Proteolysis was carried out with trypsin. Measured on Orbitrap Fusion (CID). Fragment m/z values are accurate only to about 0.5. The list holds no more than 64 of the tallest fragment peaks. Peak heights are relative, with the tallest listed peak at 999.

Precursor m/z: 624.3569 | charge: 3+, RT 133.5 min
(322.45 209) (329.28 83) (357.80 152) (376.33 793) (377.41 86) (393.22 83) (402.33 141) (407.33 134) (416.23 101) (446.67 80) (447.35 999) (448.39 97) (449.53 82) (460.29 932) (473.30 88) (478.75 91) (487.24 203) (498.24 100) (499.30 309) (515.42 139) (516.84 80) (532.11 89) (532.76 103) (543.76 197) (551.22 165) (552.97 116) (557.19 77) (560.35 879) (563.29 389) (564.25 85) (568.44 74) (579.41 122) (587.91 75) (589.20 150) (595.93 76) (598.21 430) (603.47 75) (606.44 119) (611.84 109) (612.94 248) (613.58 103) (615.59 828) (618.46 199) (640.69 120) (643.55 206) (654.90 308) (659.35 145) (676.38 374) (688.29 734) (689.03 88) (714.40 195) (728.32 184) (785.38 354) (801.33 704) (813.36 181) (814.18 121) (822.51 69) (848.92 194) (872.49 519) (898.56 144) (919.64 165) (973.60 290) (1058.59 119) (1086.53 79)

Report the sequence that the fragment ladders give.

The precursor, m/z 624.3569 with charge state 3+, has neutral mass 1870.049 Da.

Reading from the C-terminal end, the y series starts at water plus a proton (19.018):
y(n) 416.23: +397.21 = a gap (residues unknown)
y(n) 563.29: +147.06 = F
y(n) 676.38: +113.09 = L/I
y(n) 813.36: +136.98 = H
y(n) 973.60: +160.24 = C(+57.02)
y(n) 1086.53: +112.93 = L/I
Going from the last y ion to the whole peptide (MH+): 784.53 = a gap (residues unknown)

Reading from the N-terminal end, the b series starts at a proton (1.007):
b2 402.33: +401.32 = a gap that fits A + T, or D + G, after taking off the terminal +229.16 (order open)
b3 515.42: +113.09 = L/I
b4 643.55: +128.13 = Q
b5 714.40: +70.85 = A
b7 898.56: +184.16 = a gap that fits A + L/I, or P + S (order open)
b8 1058.59: +160.03 = C(+57.02)

From b 714.40, y 1086.53 and the neutral mass: 71.13 = A

Putting the steps together: (401.32 Da)LQAALC(cam)HLF(397.21 Da). This is not a full sequence. Any L could be I.

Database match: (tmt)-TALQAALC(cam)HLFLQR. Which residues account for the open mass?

(tmt)-TA weighs 401.248, for the gap of 401.32.
LQR weighs 397.244, for the gap of 397.21.
The peptide's calculated mass is 1870.045 Da.

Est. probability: 99%
Assigned peaks:
- b2, 402.33
- y6^2+, 407.33
- y3, 416.23
- y7^2+ or a3, 487.24
- b3, 515.42
- y8^2+, 543.76
- y4, 563.29
- y4 isotope, 564.25
- y9^2+, 579.41
- b9^2+, 598.21
- parent-H2O^3+, 618.46
- b4, 643.55
- b10^2+, 654.90
- y5-NH3, 659.35
- y5, 676.38
- b5, 714.40
- b11^2+, 728.32
- b6 or b12^2+, 785.38
- y6, 813.36
- y6 isotope, 814.18
- b13^2+, 848.92
- b7, 898.56
- y7, 973.60
- b8, 1058.59
- y8, 1086.53